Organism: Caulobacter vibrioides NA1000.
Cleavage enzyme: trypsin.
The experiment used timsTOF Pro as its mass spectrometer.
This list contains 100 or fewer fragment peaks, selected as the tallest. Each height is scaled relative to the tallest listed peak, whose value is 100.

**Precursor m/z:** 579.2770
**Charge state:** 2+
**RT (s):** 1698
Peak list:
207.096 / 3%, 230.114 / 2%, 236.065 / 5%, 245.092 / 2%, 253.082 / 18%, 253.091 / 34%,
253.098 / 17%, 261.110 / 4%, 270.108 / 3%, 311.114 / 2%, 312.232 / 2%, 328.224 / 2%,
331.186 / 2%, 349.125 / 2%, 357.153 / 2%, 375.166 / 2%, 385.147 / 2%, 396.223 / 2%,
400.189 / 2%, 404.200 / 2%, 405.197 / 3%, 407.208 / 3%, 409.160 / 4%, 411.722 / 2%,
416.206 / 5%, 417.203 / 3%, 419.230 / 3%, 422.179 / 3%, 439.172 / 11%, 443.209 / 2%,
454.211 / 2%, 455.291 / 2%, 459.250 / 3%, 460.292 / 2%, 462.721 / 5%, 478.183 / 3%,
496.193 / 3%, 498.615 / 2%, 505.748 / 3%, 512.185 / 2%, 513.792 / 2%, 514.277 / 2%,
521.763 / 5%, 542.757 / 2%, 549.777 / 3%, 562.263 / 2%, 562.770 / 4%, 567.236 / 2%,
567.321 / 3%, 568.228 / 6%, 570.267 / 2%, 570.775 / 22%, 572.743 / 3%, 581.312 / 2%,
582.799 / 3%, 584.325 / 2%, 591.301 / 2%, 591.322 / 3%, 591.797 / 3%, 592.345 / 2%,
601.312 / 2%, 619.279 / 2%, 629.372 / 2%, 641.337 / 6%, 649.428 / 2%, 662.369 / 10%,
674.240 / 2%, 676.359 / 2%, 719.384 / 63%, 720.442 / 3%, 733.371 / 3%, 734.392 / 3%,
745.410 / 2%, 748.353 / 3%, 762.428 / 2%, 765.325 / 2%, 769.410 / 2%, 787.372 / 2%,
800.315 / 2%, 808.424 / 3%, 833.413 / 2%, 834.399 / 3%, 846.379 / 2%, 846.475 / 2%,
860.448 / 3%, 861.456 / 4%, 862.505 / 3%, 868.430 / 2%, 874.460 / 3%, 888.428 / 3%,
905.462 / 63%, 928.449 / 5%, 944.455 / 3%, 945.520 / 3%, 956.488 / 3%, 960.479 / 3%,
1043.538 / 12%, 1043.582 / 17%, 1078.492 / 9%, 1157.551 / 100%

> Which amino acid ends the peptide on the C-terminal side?
R, that is, arginine.

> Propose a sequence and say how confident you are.
1. DHWGAMTALR [confident]

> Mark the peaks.
1157.551 precursor | 719.384 y7 | 905.462 y8 | 253.091 b2 | 570.775 precursor-NH3++ | 439.172 b3 | 662.369 y6 | 521.763 y9++ | 591.322 y5 | 888.428 y8-NH3 | 478.183 b4-H2O | 496.193 b4 | 567.236 b5 | 375.166 int AMTA | 570.267 precursor-H2O++ | 460.292 y4

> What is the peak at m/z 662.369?
Peak m/z 662.369 -> y6: the last 6 residues (AMTALR), charge 1+.

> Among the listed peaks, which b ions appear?
b2, b3, b4 and b5.